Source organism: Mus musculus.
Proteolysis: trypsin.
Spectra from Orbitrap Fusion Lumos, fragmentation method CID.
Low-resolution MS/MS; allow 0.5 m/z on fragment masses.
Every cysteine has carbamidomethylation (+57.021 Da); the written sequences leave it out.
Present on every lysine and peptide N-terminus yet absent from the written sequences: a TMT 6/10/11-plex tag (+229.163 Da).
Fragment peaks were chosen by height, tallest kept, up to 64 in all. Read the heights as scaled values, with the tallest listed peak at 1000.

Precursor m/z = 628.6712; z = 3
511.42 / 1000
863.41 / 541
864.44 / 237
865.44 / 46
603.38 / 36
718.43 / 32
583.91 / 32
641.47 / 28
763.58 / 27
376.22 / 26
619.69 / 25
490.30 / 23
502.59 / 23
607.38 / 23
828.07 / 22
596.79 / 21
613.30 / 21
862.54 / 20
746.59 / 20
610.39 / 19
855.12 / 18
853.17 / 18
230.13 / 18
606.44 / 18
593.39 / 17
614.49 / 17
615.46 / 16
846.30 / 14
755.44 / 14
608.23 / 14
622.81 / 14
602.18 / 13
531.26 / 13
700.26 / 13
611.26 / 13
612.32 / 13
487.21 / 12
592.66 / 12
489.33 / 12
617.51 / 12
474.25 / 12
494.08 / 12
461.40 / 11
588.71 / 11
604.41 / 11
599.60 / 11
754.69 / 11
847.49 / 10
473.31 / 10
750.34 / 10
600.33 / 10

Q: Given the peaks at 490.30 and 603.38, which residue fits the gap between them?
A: It works out to 113.08, which fits leucine or isoleucine (L/I) (residue mass 113.08).

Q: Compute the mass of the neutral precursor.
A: First m/z − 1.00728, then × 3: 1882.992 Da.

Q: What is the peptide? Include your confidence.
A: EQFNDFRDLNK (almost certain, 99%)

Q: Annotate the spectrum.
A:
511.42  y6^2
863.41  b5
864.44  b5 iso1
603.38  y3
718.43  y4
583.91  b7^2
641.47  b8^2
763.58  y10^2
376.22  y1
490.30  y2
604.41  y3 iso1

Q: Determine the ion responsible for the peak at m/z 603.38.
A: It is y3 at m/z 603.38: the last 3 residues (LNK), charge 1+.

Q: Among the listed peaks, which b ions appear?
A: b5, b7 and b8.

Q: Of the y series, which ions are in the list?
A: y1, y2, y3, y4, y6 and y10.